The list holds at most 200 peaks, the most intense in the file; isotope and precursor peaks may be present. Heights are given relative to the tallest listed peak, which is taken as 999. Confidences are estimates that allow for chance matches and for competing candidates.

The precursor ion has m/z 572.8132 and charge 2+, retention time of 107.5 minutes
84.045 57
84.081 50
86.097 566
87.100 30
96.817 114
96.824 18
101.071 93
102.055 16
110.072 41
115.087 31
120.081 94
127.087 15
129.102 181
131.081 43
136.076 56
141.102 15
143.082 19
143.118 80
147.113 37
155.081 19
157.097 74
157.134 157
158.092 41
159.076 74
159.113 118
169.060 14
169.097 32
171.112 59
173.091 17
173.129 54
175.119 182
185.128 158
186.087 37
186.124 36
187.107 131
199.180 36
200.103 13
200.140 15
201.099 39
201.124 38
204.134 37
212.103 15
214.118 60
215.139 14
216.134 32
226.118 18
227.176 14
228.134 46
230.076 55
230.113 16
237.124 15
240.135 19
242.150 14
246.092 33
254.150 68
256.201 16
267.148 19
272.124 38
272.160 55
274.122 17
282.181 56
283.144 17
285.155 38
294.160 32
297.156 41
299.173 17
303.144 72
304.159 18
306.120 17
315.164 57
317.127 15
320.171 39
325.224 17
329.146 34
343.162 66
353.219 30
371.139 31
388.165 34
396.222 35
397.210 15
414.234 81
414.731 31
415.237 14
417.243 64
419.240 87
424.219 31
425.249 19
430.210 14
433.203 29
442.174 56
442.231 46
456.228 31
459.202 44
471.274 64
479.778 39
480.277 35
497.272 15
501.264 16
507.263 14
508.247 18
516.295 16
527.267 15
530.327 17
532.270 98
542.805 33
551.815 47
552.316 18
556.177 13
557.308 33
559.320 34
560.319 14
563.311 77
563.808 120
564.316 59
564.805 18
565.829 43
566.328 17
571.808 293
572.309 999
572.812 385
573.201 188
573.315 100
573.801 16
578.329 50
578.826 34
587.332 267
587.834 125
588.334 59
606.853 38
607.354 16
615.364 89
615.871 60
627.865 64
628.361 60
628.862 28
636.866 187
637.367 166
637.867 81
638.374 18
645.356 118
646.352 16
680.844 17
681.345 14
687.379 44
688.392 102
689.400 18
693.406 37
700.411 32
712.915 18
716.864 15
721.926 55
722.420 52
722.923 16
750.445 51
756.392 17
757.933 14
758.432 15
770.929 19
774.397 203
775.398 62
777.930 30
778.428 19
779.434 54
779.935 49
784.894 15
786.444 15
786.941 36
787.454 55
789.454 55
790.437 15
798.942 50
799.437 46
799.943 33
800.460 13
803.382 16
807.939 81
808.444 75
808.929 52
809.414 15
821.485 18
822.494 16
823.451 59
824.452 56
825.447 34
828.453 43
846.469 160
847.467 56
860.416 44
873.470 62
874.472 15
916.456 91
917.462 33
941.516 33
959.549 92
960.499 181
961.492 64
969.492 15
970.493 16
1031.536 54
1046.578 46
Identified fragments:
86.097  L/I immonium
572.812  precursor²⁺
774.397  y6
175.119  y1
960.499  y8
185.128  b2
157.134  a2
563.808  precursor-H2O²⁺
645.356  y5
573.315  precursor²⁺ M+1
532.270  y4
254.150  b3-H2O
873.470  y7
775.398  y6 M+1
823.451  b8-H2O
84.045  E-H2O immonium
824.452  b8-H2O M+1
272.160  b3
1031.536  y9
158.092  y1-NH3
87.100  L/I immonium M+1
353.219  b4-H2O
433.203  y3
304.159  y2
756.392  y6-H2O
102.055  E immonium
874.472  y7 M+1
507.263  y9-H2O²⁺
Possible identities:
#1 LASVEIVEER, 99%
Formula: C49H85N13O18
Calculated monoisotopic mass: 1143.6136 Da
Precursor mass error: -1.5 ppm
Bonds covered: 9 of 9
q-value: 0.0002
Neutral mass: 1143.612 Da
Residues the ladder does not order: none

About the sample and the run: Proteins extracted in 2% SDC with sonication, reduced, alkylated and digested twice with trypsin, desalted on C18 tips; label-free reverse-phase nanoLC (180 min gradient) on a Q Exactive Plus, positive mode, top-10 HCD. Protease for the digest: trypsin. Fragmentation = HCD.